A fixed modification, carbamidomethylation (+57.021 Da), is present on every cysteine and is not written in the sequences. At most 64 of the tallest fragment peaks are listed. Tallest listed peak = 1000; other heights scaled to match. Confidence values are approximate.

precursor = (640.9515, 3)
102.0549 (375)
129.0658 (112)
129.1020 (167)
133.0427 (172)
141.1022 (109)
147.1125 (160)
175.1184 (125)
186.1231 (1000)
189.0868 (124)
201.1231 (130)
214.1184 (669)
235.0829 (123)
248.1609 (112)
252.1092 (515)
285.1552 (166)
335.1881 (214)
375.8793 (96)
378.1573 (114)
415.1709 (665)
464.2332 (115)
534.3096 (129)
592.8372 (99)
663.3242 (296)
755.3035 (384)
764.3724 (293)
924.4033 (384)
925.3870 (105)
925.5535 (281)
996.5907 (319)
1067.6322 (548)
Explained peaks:
  147.1125 y1
  248.1609 y2
  335.1881 y3
  464.2332 y4
  663.3242 y6
  764.3724 y7
  924.4033 y8
  252.1092 b2
  415.1709 b3
  755.3035 b6
  378.1573 b6^2+
  129.1020 y1-H2O
  235.0829 b2-NH3
  189.0868 internal ST
  102.0549 imm(E)
  133.0427 imm(C(cam))
Best candidate: NHYPQDLECTAQESTK
ID confidence: near certain, 99%
Formula: C79H121N23O31S
Matched intensity: 52%
Cleavages seen: 10 of 15
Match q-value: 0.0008
Neutral mass: 1919.833 Da
Order taken from the database: N1-H2, P4-D6, L7-E8, A11-Q12

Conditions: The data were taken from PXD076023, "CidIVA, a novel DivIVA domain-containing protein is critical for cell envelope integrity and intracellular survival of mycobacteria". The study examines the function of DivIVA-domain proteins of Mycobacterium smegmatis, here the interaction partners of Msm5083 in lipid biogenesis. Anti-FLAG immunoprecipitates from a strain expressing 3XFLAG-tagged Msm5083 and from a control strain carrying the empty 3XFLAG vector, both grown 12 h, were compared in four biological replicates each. Experimental condition: organism: Mycobacterium smegmatis; material: cell lysate immunoprecipitate; treatment: anti-FLAG pull-down; time: 12 h growth. The enzyme used for digestion was trypsin. Run on orbitrap, fragmented with HCD.